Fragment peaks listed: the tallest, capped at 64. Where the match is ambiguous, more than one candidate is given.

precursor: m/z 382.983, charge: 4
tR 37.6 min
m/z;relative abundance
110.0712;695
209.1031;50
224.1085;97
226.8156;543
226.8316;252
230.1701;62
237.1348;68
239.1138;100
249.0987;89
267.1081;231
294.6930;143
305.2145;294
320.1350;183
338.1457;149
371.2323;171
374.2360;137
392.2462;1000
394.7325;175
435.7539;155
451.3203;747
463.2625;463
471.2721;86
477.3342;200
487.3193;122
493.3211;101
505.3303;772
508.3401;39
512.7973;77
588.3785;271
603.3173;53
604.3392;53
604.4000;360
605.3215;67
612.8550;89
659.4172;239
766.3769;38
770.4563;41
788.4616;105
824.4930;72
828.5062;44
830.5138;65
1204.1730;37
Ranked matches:
1) [TMTpro]-SLVHEAHK[TMTpro]	near certain, 99%
Elemental formula: C56[13C]14H115N15[15N]4O18 | Calculated mass: 1527.9019 Da | Bonds covered: 7 of 7 | Precursor neutral mass: 1527.903 Da | Residues whose order the peaks leave open: none
Ion assignments: y1 451.3203, y2 588.3785, y2²⁺ 294.6930, y3 659.4172, y4 788.4616, y4²⁺ 394.7325, y5²⁺ 463.2625, y6²⁺ 512.7973, b1 392.2462, b2 505.3303, b3 604.4000, b4²⁺ 371.2323, b5²⁺ 435.7539, b6²⁺ 471.2721, b2-H2O 487.3193, a2 477.3342, internal AH 209.1031, internal VH 237.1348, internal HE-CO 239.1138, internal HE-H2O 249.0987, internal HE 267.1081, internal HEA-H2O 320.1350, internal HEA 338.1457, imm(H) 110.0712, cleaved tag 305.2145

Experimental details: Proteolytic enzyme: trypsin. The mass spectrometer used for acquisition was Orbitrap Fusion Lumos.